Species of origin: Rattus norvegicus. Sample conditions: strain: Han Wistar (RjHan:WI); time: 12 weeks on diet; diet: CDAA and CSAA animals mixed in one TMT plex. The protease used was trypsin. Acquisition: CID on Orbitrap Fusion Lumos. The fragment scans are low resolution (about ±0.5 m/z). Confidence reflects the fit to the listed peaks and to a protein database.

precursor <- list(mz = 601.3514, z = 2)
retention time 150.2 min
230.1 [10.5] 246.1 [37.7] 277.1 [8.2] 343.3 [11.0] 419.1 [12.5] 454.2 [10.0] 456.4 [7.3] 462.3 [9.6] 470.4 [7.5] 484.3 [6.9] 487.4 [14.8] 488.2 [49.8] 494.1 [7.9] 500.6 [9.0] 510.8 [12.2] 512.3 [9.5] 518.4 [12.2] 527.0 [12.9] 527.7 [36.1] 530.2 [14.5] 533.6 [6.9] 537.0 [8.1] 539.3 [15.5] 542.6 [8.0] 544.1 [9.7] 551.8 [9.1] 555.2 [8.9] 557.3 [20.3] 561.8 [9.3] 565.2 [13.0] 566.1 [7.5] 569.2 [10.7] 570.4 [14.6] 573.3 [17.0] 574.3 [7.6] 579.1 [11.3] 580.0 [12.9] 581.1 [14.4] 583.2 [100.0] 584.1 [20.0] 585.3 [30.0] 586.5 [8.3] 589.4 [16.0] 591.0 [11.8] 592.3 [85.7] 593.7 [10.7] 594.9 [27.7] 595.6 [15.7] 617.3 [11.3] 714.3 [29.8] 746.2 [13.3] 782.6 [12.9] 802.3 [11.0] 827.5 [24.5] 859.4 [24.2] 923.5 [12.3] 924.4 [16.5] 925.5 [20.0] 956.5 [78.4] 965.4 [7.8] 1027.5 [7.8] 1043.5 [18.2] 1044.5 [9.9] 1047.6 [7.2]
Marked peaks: y(2) +AR (246.1) | y(4) +IE (488.2) | y(5) +E (617.3) | y(6) +E (746.2) | y(7) +L (859.4) | b(1) +[TMT6plex]-I (343.3) | b(2) +L (456.4) | b(3) +E (585.3) | b(4) +E (714.3) | b(5) +I (827.5) | b(6) +E (956.5) | b(7) +A (1027.5) | y(4)-18 (470.4) | a(3) (557.3) | precursor-18(2+) (592.3)
Leading candidate: [TMT6plex]-ILEEIEAR (confidence 99%)
Mods: a TMT 6/10/11-plex tag on the N-terminus
Theoretical neutral mass: 1200.6917 Da
Intensity explained: 39%
Cleavages seen: 7 of 7
Source protein: GC-rich sequence DNA-binding factor 2 (Gcfc2, A0A8I6AVA2)
Organism: Rattus norvegicus
Precursor neutral mass: 1200.688 Da
Residues whose order the peaks leave open: none